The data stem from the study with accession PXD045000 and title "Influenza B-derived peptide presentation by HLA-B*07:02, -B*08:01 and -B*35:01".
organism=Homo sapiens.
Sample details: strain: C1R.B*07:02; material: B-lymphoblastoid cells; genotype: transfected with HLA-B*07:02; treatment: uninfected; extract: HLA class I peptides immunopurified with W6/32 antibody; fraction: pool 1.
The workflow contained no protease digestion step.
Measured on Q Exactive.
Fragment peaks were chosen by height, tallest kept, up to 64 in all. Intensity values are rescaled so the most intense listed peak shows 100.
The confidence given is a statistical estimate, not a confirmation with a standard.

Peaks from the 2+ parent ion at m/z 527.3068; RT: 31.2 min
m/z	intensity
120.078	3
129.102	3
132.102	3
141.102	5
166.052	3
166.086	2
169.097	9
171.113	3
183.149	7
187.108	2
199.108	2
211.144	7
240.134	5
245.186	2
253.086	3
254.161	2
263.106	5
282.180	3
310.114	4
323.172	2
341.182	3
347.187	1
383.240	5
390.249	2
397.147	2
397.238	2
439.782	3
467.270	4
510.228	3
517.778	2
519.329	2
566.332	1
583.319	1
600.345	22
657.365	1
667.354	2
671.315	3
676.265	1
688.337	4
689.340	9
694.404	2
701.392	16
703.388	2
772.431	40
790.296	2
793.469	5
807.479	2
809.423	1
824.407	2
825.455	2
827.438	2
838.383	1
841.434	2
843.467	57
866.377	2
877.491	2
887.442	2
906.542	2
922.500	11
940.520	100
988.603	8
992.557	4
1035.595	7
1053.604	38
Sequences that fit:
1) LPAATPRQSL: firm
Chemical formula: C46H80N14O14 | Calculated mass: 1052.5978 Da | Precursor mass error: +1.1 ppm | Explained intensity: 73% | Cleavages seen: 6 of 9 | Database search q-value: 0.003 | Organism: Homo sapiens | Measured neutral mass: 1052.599 Da | Residues the ladder does not order: P6-S9
Peak assignments: y9 940.520, y8 843.467, y7 772.431, parent 1053.604, y5 600.345, y6 701.392, b9 922.500, int(PA) 169.097, a2 183.149, b2 211.144, int(PA-CO) 141.102, int(PAA) 240.134, int(PAAT) 341.182, b3 282.180, int(TP-CO) 171.113, y1 132.102, y8-H2O 825.455, int(PR) 254.161, int(TP) 199.108, y5-NH3 583.319